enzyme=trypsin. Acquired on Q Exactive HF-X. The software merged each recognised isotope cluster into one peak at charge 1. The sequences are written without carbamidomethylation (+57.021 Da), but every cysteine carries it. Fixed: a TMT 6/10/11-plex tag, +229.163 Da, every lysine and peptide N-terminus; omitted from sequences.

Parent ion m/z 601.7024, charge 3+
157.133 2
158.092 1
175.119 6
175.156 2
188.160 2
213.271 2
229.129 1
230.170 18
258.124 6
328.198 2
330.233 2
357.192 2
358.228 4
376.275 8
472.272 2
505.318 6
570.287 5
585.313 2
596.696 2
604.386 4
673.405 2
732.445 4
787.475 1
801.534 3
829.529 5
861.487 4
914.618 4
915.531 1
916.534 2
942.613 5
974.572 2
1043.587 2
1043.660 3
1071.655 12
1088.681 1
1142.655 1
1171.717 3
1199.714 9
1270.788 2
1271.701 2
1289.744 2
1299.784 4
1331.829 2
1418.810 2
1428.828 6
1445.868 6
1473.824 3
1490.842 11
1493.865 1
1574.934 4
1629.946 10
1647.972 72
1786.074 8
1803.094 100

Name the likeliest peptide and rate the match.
{"QNKLEQVEK": "99%"}

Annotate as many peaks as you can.
230.170: whole tag; 330.233: a1; 358.228: b1; 376.275: y1; 472.272: b2; 505.318: y2; 604.386: y3; 732.445: y4; 801.534: a3; 829.529: b3; 861.487: y5; 914.618: a4; 942.613: b4; 974.572: y6; 1043.660: a5; 1071.655: b5; 1171.717: a6; 1199.714: b6; 1331.829: y7; 1445.868: y8; 1803.094: prec